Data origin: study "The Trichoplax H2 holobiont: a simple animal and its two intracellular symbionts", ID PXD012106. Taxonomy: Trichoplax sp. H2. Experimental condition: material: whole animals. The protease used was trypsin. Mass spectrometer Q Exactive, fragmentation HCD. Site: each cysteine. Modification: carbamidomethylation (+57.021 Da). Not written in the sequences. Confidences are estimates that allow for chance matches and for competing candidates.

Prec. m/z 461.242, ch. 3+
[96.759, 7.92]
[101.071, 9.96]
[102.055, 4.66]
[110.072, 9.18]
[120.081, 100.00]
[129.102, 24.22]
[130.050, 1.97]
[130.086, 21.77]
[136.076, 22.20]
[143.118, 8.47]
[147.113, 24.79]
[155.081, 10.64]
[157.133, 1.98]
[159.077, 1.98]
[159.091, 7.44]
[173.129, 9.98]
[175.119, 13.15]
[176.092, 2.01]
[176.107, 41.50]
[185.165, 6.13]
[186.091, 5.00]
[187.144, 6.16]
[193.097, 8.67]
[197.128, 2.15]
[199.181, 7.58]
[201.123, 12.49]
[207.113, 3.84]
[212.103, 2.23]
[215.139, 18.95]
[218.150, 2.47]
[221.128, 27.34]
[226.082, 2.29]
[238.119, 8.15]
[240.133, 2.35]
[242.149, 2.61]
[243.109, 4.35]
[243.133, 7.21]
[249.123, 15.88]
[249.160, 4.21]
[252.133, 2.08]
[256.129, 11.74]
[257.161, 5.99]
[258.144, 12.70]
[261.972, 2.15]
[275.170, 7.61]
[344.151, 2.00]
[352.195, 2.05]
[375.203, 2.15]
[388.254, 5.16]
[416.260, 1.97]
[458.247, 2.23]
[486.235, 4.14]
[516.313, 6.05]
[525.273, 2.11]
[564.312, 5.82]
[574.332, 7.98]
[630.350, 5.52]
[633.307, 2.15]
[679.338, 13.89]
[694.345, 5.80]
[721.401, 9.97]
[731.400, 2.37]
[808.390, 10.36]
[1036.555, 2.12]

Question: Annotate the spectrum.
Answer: 147.113 (y1+); 275.170 (y2+); 388.254 (y3+); 516.313 (y4+); 630.350 (y5+); 731.400 (y6+); 249.123 (b2+); 129.102 (y1-H2O+); 130.086 (y1-NH3+); 257.161 (y2-H2O+); 258.144 (y2-NH3+); 486.235 (b5-H2O+); 633.307 (b6-H2O+); 221.128 (a2+); 238.119 (TPG-H2O internal); 256.129 (TPG internal); 101.071 (immonium Q); 120.081 (immonium F)

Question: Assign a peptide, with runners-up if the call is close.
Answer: FTPGTFTNQIQK (prob. 0.99)

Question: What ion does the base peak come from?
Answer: That peak, m/z 120.081, is immonium F: the immonium ion of phenylalanine.

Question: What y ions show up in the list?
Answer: y1, y2, y3, y4, y5 and y6.

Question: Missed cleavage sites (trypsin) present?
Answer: The peptide contains none.